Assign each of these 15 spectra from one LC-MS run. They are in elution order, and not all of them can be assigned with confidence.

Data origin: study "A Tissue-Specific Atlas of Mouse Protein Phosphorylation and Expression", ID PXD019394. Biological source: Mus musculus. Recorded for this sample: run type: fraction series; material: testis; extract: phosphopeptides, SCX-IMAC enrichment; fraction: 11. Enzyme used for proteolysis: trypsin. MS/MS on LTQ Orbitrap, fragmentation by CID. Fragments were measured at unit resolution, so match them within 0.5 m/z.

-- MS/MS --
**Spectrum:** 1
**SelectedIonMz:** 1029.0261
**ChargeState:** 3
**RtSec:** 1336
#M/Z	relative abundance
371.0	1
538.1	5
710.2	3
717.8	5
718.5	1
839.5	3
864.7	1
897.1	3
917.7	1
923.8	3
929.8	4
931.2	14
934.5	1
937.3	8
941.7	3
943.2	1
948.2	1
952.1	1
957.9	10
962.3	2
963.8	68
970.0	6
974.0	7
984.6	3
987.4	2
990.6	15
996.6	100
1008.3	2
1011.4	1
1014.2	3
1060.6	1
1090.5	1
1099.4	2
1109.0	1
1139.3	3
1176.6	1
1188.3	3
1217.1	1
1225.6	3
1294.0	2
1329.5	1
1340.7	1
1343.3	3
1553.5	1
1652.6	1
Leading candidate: AEEGGES[Phospho]EGDAS[Phospho]EKDAKEGGS[Phospho]DGDHPER
Certainty: 65%
Next best: none close
Peak assignments:
- 538.1: y4
- 710.2: y6
- 717.8: y13^2
- 839.5: y15^2
- 929.8: y26-98^3
- 941.7: b18-98^2
- 970.0: b19-98^2
- 974.0: y18-98^2
- 990.6: b18^2
- 996.6: precursor-98^3
- 1139.3: b22-98^2
- 1188.3: b22^2
- 1225.6: b24-98^2
- 1294.0: b25-98^2
- 1343.3: b25^2
- 1553.5: b15-98

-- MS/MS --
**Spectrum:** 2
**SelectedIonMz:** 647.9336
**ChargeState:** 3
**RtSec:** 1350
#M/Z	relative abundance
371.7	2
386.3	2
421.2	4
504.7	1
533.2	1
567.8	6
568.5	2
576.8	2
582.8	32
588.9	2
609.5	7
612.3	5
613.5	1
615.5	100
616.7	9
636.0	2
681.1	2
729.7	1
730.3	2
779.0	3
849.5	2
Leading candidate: RVSSSRS[Phospho]VS[Phospho]GS[Phospho]PEPAAK
Certainty: 20%
Next best: RVS[Phospho]SSRSVS[Phospho]GS[Phospho]PEPAAK (prob. 20%); RVSS[Phospho]SRSVS[Phospho]GS[Phospho]PEPAAK (prob. 15%); RVSSS[Phospho]RSVS[Phospho]GS[Phospho]PEPAAK (prob. 15%)
Peak assignments for the leading candidate:
- 386.3: y4
- 421.2: b8-98^2
- 612.3: y6
- 613.5: y6 M+1
- 615.5: precursor-98^3
- 616.7: b11-98^2
- 849.5: b16-98^2

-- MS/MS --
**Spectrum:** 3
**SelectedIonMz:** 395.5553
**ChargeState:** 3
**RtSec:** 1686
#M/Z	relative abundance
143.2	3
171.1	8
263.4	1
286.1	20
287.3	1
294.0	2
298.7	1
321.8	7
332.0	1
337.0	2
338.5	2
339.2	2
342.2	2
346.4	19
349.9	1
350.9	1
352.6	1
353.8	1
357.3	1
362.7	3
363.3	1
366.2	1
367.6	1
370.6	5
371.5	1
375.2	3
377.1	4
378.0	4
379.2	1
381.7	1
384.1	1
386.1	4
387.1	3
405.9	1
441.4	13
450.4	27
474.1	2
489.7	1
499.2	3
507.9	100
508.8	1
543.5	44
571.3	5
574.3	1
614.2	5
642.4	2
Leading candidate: VADEKAPVIDK
Certainty: 99%
Next best: none close
PTMs: none
Molecular formula: C52H89N13O18
Protein match: Synaptonemal complex protein 3 (Sycp3, P70281)
Cleavage: one end was not made by the enzyme
Peak assignments:
- 143.2: a2
- 171.1: b2
- 286.1: b3
- 321.8: y6^2
- 375.2: y3
- 441.4: y8-18^2
- 450.4: y8^2
- 474.1: y4
- 507.9: y9^2
- 543.5: y10^2
- 571.3: y5
- 614.2: b6

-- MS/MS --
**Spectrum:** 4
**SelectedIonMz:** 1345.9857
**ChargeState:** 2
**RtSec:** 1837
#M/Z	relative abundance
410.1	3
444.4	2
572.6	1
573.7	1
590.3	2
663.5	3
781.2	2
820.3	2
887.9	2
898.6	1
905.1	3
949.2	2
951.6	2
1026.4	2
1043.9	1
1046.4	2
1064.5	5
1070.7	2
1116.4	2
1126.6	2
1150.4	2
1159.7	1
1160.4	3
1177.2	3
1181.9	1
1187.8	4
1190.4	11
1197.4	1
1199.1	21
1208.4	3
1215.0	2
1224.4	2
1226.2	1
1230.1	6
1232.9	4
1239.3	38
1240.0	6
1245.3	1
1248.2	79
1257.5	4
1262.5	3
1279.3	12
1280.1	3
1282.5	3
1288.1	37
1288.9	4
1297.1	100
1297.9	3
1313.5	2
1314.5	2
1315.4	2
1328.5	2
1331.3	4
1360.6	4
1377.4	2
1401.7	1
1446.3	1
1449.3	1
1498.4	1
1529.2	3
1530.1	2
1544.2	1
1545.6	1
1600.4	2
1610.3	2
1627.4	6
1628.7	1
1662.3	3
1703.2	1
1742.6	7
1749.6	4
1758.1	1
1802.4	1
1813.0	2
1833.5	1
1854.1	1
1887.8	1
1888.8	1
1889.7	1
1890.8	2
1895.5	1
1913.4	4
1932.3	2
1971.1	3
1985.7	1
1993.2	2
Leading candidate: NLAKPGVTS[Phospho]TS[Phospho]DS[Phospho]EDEDDQEGEK
Certainty: 55%
Next best: NLAKPGVTST[Phospho]S[Phospho]DS[Phospho]EDEDDQEGEK (prob. 15%); NLAKPGVTS[Phospho]T[Phospho]SDS[Phospho]EDEDDQEGEK (prob. 10%); NLAKPGVT[Phospho]STS[Phospho]DS[Phospho]EDEDDQEGEK (prob. 10%)
Protein match: PC4 and SFRS1-interacting protein (Psip1, Q99JF8)
Peak assignments for the leading candidate:
- 410.1: b4-17
- 663.5: b7-17
- 949.2: y8
- 951.6: b10-98
- 1064.5: y9
- 1208.4: b21^2
- 1240.0: y22-98^2
- 1262.5: y11-98
- 1297.1: precursor-98^2
- 1313.5: b12-18
- 1331.3: b12
- 1360.6: y11
- 1377.4: y12-98
- 1627.4: b14
- 1742.6: b15
- 1888.8: b17-98
- 1889.7: b17-98 M+1
- 1913.4: y16-98

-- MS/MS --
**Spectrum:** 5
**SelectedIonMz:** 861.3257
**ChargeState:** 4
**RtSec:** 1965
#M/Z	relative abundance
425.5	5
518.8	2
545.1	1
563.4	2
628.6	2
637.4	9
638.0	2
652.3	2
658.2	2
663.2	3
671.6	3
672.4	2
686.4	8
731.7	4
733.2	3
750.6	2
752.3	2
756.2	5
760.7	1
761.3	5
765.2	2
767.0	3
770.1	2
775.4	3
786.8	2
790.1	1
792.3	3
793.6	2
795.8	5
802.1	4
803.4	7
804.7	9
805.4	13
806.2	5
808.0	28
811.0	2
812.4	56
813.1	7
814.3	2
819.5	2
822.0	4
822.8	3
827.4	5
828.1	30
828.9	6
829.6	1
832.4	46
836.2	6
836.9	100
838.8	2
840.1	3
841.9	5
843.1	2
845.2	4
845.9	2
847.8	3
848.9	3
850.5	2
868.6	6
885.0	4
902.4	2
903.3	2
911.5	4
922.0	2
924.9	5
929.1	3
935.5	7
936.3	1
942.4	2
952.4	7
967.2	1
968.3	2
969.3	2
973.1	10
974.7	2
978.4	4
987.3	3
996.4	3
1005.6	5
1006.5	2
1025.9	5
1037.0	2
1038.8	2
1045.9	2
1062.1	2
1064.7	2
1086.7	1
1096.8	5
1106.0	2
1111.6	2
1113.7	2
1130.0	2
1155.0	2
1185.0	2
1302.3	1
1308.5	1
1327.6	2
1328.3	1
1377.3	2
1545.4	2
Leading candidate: GPDGTLENGEDHGPEDDPAS[Phospho]PAS[Phospho]TEDEHYSR selected as M+1
Certainty: 55%
Next best: GPDGTLEN[Deamidated]GEDHGPEDDPAS[Phospho]PAS[Phospho]TEDEHYSR (prob. 15%); GPDGTLENGEDHGPEDDPAS[Phospho]PAST[Phospho]EDEHYSR selected as M+1 (prob. 5%); GPDGT[Phospho]LENGEDHGPEDDPASPAS[Phospho]TEDEHYSR selected as M+1 (prob. 5%)
Protein match: Bromodomain and PHD finger-containing protein 3 (Brpf3, B2KF05)
Peak assignments for the leading candidate:
- 637.4: y11-98^2
- 686.4: y11^2
- 836.9: precursor-98^4
- 911.5: y15^2
- 935.5: y7
- 936.3: y7 M+1
- 973.1: y26-98^3
- 1130.0: y20-98^2

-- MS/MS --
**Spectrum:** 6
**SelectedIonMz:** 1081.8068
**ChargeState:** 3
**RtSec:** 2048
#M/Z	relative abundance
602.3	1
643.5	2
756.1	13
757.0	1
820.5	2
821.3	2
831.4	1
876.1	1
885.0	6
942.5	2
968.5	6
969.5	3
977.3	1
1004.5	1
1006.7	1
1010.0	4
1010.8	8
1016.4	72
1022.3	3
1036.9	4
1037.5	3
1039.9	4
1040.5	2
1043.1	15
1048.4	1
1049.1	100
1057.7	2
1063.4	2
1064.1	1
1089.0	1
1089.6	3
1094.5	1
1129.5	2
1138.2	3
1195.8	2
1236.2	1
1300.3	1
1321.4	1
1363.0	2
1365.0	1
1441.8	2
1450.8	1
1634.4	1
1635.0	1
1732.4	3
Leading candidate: RIQVQEVDGS[Phospho]S[Phospho]DEEPERPAEASATSAPAR selected as M+1
Certainty: 90%
Next best: none close
PTMs: phosphorylation on S10 and phosphorylation on S11
Molecular formula: C125H206N40O57P2
Protein match: Sperm-associated antigen 1 (Spag1, Q80ZX8)
Peak assignments:
- 756.1: y15^2
- 885.0: y17^2
- 968.5: b8
- 969.5: b8 M+1
- 1049.1: precursor-98^3
- 1057.7: b18-98^2
- 1138.2: y21^2
- 1441.8: b26-18^2
- 1732.4: b14

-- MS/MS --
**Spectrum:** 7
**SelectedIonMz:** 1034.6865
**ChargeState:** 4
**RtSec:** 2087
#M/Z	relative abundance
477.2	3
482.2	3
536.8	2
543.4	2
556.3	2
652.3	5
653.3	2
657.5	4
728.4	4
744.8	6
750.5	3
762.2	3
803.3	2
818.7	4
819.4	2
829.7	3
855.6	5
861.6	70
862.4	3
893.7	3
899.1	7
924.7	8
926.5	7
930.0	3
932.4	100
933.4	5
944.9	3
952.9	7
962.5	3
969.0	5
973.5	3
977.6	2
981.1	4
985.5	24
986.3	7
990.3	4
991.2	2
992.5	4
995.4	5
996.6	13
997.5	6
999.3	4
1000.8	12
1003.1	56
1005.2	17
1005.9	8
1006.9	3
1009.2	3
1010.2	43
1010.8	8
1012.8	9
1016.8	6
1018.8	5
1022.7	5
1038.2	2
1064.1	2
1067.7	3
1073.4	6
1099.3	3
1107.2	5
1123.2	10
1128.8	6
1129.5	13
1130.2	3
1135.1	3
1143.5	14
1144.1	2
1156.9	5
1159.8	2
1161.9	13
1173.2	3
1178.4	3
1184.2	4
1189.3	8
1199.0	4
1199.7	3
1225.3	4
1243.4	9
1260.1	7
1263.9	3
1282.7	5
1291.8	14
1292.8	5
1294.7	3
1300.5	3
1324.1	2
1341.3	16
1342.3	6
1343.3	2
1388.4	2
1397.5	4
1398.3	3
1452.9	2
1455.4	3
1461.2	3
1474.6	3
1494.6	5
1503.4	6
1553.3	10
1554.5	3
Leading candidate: VEDKT[Phospho]PS[Phospho]PDPDPDPTVNSDGDHGDLAPC[Carbamidomethyl]KVEENTAQK selected as M+1
Certainty: 85%
Next best: none close
PTMs: phosphorylation on T5, phosphorylation on S7 and carbamidomethylation on C28
Molecular formula: C164H258N46O73P2S
Protein match: Tubby-related protein 2 (Tulp2, P46686)
Peak assignments:
- 728.4: b13-98^2
- 861.6: y24^3
- 932.4: y26^3
- 1003.1: y28^3
- 1010.2: precursor-98^4
- 1123.2: y31-18^3
- 1129.5: b9 or y31^3
- 1243.4: b11-98 or y23^2
- 1291.8: y24^2
- 1341.3: b11
- 1342.3: b11 M+1
- 1397.5: y26^2
- 1553.3: b13

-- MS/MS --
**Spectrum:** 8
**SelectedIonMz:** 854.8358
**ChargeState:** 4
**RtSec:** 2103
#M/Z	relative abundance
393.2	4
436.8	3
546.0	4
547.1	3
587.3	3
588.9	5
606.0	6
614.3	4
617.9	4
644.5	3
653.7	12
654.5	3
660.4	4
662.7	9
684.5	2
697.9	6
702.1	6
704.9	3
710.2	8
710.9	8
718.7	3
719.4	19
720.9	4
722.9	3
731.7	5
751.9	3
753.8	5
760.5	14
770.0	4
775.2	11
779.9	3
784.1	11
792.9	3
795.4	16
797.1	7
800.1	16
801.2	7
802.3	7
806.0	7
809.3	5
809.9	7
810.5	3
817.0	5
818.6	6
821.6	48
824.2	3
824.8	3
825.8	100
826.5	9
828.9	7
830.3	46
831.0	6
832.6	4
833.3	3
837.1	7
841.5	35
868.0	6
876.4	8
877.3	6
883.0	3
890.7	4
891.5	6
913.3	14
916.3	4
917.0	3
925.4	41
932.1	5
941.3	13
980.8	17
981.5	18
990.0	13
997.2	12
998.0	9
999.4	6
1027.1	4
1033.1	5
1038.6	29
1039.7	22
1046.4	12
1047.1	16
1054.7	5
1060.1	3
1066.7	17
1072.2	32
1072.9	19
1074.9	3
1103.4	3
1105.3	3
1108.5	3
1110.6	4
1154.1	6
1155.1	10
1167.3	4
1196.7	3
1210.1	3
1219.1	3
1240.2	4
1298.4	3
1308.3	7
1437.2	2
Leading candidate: SNTTC[Carbamidomethyl]DGDKESEIEDVET[Phospho]DSGNS[Phospho]PEDLRR selected as M+1
Certainty: 50%
Next best: SNTTC[Carbamidomethyl]DGDKESEIEDVET[Phospho]DS[Phospho]GNSPEDLRR selected as M+1 (prob. 40%); SNTTC[Carbamidomethyl]DGDKESEIEDVETDS[Phospho]GNS[Phospho]PEDLRR selected as M+1 (prob. 5%)
Protein match: Mesoderm induction early response protein 3 (Mier3, Q3UHF3)
Peak assignments for the leading candidate:
- 662.7: b12^2
- 719.4: b13^2 or b7-17
- 775.2: b14-18^2 or b14-17^2
- 784.1: b14^2
- 830.3: precursor-98^4
- 841.5: b15^2
- 868.0: y14^2
- 876.4: y15-98^2
- 913.3: y23^3
- 925.4: y15^2
- 990.0: y16^2
- 997.2: b18-98^2 or y17-98^2
- 1038.6: y26^3
- 1046.4: y17^2 or b18^2
- 1054.7: b19-98^2
- 1066.7: y8
- 1072.2: y27^3
- 1108.5: b10
- 1219.1: y20^2

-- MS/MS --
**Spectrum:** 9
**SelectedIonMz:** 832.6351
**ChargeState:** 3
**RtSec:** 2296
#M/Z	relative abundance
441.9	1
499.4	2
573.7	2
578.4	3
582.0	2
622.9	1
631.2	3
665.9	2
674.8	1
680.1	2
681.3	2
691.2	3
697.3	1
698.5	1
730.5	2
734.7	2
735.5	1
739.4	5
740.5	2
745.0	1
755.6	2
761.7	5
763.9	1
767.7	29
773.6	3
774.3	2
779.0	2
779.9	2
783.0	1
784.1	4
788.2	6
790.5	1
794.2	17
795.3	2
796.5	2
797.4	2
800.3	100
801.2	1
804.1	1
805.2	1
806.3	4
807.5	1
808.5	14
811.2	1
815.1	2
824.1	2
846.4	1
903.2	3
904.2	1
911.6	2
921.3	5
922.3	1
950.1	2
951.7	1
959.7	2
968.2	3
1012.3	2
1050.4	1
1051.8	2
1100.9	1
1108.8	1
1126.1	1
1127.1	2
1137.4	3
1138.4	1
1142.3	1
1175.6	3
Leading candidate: KRVDS[Phospho]ES[Phospho]DS[Phospho]DSEDDINSVMK
Certainty: 90%
Next best: none close
PTMs: phosphorylation on S5, phosphorylation on S7 and phosphorylation on S9
Molecular formula: C88H149N26O50P3S
Protein match: Nipped-B-like protein (Nipbl, Q6KCD5)
Peak assignments:
- 631.2: b10-98^2
- 680.1: b10^2
- 691.2: y6
- 739.4: b12-98^2
- 767.7: y13^2
- 795.3: b6
- 800.3: precursor-98^3
- 806.3: y7
- 903.2: b14^2
- 921.3: y8
- 922.3: y8 M+1
- 959.7: b15^2
- 1137.4: y10
- 1138.4: y10 M+1

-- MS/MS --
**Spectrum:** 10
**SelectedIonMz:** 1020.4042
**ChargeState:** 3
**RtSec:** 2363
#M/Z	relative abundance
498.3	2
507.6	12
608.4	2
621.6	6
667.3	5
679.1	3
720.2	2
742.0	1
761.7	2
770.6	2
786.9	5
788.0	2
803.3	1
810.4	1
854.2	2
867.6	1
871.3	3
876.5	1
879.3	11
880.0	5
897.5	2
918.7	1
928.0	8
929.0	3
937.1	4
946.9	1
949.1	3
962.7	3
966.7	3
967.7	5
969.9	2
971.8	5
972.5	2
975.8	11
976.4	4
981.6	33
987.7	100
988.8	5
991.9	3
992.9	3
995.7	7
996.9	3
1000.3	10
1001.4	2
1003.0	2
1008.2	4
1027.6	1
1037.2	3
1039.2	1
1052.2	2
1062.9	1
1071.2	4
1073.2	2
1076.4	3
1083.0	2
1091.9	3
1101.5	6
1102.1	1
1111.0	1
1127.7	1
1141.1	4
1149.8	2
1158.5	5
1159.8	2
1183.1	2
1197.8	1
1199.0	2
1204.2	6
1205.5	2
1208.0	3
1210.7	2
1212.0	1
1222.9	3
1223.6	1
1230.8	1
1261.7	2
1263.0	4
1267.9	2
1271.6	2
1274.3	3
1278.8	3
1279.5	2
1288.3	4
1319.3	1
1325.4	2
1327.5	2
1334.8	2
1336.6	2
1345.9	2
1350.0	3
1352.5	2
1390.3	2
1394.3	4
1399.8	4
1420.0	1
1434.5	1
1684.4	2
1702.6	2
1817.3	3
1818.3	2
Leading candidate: GTLDEEDEEADS[Phospho]DTDDIDHRVTEESR selected as M+1
Certainty: 98%
Next best: none close
PTMs: phosphorylation on S12
Molecular formula: C116H181N34O61P
Protein match: GPN-loop GTPase 1 (Gpn1, Q8VCE2)
Peak assignments:
- 507.6: y8^2
- 786.9: y13^2
- 871.3: b8-18
- 879.3: y15-98^2
- 928.0: y15^2
- 987.7: precursor-98^3
- 1000.3: b9-18
- 1001.4: b9-18 M+1
- 1091.9: b19^2
- 1158.5: y20-98^2
- 1222.9: y21-98^2
- 1334.8: b23^2
- 1350.0: b24-98^2

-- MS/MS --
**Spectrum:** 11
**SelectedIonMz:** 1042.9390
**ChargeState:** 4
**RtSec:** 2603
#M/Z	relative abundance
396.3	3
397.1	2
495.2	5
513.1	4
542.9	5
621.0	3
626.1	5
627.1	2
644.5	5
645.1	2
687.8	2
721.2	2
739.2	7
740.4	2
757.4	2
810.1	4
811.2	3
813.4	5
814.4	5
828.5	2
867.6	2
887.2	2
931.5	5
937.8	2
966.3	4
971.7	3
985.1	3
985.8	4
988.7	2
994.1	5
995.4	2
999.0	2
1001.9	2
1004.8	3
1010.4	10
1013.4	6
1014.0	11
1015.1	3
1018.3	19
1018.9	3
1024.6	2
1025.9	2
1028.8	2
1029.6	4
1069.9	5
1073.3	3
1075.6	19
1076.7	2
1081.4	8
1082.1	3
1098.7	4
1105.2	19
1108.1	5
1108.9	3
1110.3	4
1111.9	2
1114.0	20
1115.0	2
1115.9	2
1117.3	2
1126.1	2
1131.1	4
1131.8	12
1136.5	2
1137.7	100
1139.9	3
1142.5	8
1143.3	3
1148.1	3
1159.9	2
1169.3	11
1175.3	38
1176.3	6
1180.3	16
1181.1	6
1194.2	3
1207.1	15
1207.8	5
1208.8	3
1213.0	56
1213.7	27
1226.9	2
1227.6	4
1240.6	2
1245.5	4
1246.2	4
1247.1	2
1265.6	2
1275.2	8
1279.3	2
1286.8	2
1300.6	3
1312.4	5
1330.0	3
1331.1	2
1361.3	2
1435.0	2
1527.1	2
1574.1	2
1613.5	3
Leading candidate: ESQSVLIADGDGS[Phospho]EVS[Phospho]DEEEASFPSEERKPGAGEDTPR selected as M+2
Certainty: 40%
Next best: ESQSVLIADGDGS[Phospho]EVSDEEEAS[Phospho]FPSEERKPGAGEDTPR selected as M+2 (prob. 20%); ESQSVLIADGDGSEVSDEEEAS[Phospho]FPSEERKPGAGEDT[Phospho]PR selected as M+2 (prob. 20%); ESQSVLIADGDGS[Phospho]EVSDEEEASFPSEERKPGAGEDT[Phospho]PR selected as M+2 (prob. 5%)
Protein match: Cyclin-G-associated kinase (Gak, Q99KY4)
Peak assignments for the leading candidate:
- 644.5: b6
- 1010.4: y10-17
- 1075.6: y29^3
- 1081.4: y30-98^3
- 1105.2: y31-98^3 or b21-98^2
- 1114.0: y30^3
- 1131.8: y31-18^3 or y31-17^3
- 1137.7: y31^3
- 1142.5: y32-98^3
- 1169.3: y32-18^3
- 1175.3: y32^3
- 1180.3: y33-98^3
- 1207.1: y33-18^3
- 1213.0: y33^3
- 1300.6: y23^2

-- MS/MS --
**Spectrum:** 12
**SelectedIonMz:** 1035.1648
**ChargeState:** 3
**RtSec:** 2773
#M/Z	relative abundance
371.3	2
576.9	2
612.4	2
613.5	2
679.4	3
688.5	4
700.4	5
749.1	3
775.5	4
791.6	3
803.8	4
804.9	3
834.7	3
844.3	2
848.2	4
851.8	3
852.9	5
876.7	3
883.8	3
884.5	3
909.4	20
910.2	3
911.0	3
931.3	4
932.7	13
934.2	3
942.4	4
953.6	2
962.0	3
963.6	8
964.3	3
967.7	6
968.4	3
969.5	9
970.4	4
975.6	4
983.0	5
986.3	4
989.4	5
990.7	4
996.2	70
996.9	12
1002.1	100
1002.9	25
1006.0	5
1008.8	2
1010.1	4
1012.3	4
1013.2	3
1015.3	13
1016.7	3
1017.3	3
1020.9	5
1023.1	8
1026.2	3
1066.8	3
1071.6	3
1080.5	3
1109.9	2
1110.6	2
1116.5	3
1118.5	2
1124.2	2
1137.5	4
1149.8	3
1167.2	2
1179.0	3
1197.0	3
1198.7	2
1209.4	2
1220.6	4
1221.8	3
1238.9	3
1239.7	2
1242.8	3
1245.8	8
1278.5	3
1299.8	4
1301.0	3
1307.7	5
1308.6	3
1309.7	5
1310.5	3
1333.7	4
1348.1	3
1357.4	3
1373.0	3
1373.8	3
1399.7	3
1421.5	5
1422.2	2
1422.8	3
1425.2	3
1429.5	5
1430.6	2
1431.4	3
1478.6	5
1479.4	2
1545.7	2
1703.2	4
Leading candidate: LKLTRPESLVTC[Carbamidomethyl]PAQGS[Phospho]LQSS[Phospho]PAMEIK selected as M+2
Certainty: 40%
Next best: LKLTRPESLVTC[Carbamidomethyl]PAQGS[Phospho]LQ[Deamidated]S[Phospho]SPAMEIK selected as M+1 (prob. 30%); LKLTRPESLVTC[Carbamidomethyl]PAQGS[Phospho]LQS[Phospho]SPAMEIK selected as M+2 (prob. 20%)
Protein match: Tcfl5 protein (Tcfl5, Q32NY8)
Peak assignments for the leading candidate:
- 612.4: b5
- 932.7: y16^2
- 942.4: y8
- 967.7: b18-98^2
- 1002.1: precursor-98^3
- 1238.9: b11
- 1239.7: b11 M+1
- 1242.8: b23-98^2
- 1309.7: y12-98
- 1310.5: y12-98 M+1

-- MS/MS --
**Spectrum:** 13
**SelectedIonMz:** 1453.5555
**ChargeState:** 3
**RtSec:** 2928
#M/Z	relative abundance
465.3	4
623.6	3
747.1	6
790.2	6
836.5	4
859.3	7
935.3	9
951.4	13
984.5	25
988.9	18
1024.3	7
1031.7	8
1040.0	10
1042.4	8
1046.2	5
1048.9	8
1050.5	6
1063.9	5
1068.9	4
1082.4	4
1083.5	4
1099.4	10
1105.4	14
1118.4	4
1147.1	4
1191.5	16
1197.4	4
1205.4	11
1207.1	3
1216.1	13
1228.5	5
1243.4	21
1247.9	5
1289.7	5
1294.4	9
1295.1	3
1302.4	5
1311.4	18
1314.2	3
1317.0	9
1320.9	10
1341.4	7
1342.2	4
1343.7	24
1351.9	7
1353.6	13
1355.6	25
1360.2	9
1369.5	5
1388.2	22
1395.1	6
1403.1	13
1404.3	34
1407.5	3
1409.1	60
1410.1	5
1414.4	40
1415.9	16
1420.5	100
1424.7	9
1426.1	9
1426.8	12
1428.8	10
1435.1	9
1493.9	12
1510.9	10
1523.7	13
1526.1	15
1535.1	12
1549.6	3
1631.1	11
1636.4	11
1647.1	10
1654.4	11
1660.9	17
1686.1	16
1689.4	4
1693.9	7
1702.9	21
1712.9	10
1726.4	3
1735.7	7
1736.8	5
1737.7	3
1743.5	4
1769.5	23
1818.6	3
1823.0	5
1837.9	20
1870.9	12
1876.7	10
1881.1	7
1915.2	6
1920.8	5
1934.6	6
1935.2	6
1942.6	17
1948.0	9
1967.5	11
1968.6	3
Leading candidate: NVSYKEDDDFET[Phospho]DS[Phospho]DDLIEMTGEGGDEQQDNSETIEK selected as M+1
Certainty: 50%
Next best: NVS[Phospho]YKEDDDFETDS[Phospho]DDLIEMTGEGGDEQQDNSETIEK selected as M+1 (prob. 20%); NVSY[Phospho]KEDDDFETDS[Phospho]DDLIEMTGEGGDEQQDNSETIEK selected as M+1 (prob. 5%); NVS[Phospho]YKEDDDFET[Phospho]DSDDLIEMTGEGGDEQQDNSETIEK selected as M+1 (prob. 5%)
Protein match: Chromodomain-helicase-DNA-binding protein 2 (Chd2, E9PZM4)
Peak assignments for the leading candidate:
- 747.1: y13^2
- 836.5: b7
- 935.3: y8
- 951.4: b8
- 984.5: y18^2
- 1040.0: y19-18^2
- 1048.9: y19^2
- 1082.4: b18-98^2
- 1105.4: y20^2
- 1147.1: b19-98^2
- 1191.5: y10
- 1409.1: y25-18^2
- 1420.5: precursor-98^3
- 1424.7: b24-18^2
- 1523.7: b12
- 1535.1: b27-98^2
- 1549.6: y14
- 1647.1: y28^2
- 1712.9: y30-98^2
- 1735.7: y16
- 1736.8: y16 M+1
- 1769.5: b30^2
- 1920.8: b15
- 1948.0: y33^2

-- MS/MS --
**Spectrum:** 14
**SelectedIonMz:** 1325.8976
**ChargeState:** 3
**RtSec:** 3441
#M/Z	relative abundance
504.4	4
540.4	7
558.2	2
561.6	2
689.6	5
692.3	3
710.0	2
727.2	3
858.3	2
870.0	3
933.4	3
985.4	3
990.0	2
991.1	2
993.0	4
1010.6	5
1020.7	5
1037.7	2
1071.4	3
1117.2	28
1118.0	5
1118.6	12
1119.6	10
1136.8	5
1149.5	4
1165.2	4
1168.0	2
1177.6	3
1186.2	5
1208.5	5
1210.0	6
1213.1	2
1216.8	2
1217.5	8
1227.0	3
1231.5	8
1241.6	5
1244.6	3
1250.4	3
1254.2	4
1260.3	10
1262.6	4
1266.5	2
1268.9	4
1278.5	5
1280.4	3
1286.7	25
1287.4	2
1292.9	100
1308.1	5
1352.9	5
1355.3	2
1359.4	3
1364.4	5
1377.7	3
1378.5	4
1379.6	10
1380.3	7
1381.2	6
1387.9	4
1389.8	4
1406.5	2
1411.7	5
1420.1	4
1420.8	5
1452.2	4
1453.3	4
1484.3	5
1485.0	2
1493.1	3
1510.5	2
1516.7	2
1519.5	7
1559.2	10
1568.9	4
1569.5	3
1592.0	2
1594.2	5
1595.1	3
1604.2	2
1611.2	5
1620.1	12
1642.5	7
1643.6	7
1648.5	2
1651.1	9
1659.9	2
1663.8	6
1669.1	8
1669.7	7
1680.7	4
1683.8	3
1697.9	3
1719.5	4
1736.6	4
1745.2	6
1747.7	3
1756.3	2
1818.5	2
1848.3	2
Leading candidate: FTVDLDS[Phospho]DEDFSGLDEKDEDEDFLPLDAT[Phospho]PPKAK selected as M+2
Certainty: 70%
Next best: FT[Phospho]VDLDSDEDFSGLDEKDEDEDFLPLDAT[Phospho]PPKAK selected as M+2 (prob. 30%)
Protein match: DNA topoisomerase 2-alpha (Top2a, Q01320)
Peak assignments for the leading candidate:
- 540.4: y5
- 858.3: b7
- 991.1: y17^2
- 1217.5: b10
- 1241.6: b21^2
- 1266.5: b11-98
- 1292.9: precursor-98^3
- 1377.7: y12
- 1380.3: b24-98^2
- 1452.2: y26-98^2
- 1651.1: y29-98^2
- 1669.1: b29-98^2
- 1736.6: b15
- 1756.3: y30^2

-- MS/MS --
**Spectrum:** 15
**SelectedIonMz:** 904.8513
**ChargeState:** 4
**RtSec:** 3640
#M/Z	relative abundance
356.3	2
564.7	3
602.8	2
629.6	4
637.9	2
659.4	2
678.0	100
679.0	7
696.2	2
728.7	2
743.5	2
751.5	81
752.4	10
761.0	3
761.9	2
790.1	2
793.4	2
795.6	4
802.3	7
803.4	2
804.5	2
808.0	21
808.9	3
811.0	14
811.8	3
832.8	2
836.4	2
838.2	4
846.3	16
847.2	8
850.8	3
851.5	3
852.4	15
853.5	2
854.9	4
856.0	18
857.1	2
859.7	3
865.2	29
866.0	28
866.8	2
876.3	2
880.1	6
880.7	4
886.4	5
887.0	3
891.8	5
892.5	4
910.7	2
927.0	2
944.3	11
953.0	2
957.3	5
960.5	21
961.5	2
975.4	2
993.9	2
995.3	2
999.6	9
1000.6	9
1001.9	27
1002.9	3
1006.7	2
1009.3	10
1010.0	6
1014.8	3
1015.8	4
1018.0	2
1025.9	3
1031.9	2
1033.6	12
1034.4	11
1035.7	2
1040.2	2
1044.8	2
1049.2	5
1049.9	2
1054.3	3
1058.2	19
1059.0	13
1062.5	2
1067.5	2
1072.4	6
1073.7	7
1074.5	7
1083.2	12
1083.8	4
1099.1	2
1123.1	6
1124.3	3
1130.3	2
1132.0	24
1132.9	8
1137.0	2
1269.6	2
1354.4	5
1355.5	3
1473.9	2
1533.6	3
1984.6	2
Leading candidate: GKGNVET[Phospho]S[Phospho]S[Phospho]EDEDDLADLFPEEPGFEHAWR
Certainty: 75%
Next best: none close
Peak assignments:
- 564.7: y9^2
- 678.0: y11^2
- 751.5: y12^2
- 808.0: y13^2
- 852.4: b14^2
- 859.7: b15-98^2
- 944.3: b16^2
- 953.0: b17-98^2
- 999.6: y8
- 1001.9: b17^2
- 1009.3: b18-98^2
- 1058.2: b18^2
- 1083.2: b19-98^2 or b9-17
- 1132.0: b19^2